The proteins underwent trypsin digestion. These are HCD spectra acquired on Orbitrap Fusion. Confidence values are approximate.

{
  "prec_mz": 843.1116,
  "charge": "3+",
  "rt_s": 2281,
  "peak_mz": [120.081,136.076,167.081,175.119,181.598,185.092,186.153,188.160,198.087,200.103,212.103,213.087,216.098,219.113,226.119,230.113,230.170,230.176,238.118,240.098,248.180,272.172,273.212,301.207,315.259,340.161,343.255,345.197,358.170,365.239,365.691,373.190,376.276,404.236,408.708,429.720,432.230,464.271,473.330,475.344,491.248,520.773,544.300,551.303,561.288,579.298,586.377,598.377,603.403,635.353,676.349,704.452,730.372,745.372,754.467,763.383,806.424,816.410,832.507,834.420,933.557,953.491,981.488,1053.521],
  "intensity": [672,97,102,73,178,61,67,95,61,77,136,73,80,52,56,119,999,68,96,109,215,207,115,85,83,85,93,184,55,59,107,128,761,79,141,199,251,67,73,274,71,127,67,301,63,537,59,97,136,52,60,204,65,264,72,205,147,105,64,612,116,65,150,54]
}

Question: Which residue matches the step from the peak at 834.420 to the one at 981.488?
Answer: Observed 147.068, residue mass 147.068, matched to phenylalanine (F).

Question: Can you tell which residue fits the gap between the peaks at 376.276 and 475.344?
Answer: It works out to 99.068, which fits valine (V) (residue mass 99.068).

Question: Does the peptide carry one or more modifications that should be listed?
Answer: Modified: yes (a TMT 6/10/11-plex tag on the N-terminus and a TMT 6/10/11-plex tag on K20).

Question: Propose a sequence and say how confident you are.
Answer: [+229.1629]-DSFPSAFASGAAQQTQTQVK[+229.1629], 99%

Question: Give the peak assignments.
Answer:
- 230.170: tag ion
- 376.276: y1
- 120.081: immonium F
- 834.420: b6
- 579.298: b3
- 551.303: a3
- 475.344: y2
- 745.372: b5-H2O
- 432.230: b2
- 763.383: b5
- 704.452: y4
- 345.197: b1
- 981.488: b7
- 806.424: a6
- 212.103: internal QT-H2O
- 603.403: y3
- 230.113: internal QT
- 933.557: y6
- 816.410: b6-H2O
- 167.081: internal PS-H2O
- 340.161: internal QQT-H2O
- 216.098: internal ASG
- 404.236: a2
- 200.103: internal AQ
- 953.491: a7
- 832.507: y5
- 561.288: b3-H2O
- 185.092: internal PS
- 198.087: internal ASG-H2O
- 676.349: b4
- 586.377: y3-NH3
- 358.170: internal QQT
- 219.113: internal AF

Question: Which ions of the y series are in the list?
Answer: y1, y2, y3, y4, y5 and y6.